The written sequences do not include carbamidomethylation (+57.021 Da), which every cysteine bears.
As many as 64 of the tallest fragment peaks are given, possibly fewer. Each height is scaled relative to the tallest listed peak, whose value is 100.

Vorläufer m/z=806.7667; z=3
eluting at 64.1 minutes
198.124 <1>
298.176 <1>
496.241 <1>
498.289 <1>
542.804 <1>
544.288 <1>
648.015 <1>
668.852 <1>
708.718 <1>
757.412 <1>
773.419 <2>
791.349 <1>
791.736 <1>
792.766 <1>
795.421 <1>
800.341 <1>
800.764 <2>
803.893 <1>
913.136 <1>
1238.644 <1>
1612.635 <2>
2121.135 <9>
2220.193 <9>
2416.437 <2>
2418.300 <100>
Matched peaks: 298.176 b3, 498.289 b5, 668.852 y11^2, 800.764 precursor-H2O^3, 2121.135 y18, 2220.193 y19, 2418.300 precursor
Assignment: TPVTVIDKEVTWDKTQVIMSK (low)

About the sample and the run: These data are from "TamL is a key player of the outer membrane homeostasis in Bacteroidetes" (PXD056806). The sample was sourced from Flavobacterium johnsoniae. Experimental condition: medium: CYE medium. The digest was prepared with trypsin. Recorded on timsTOF Pro.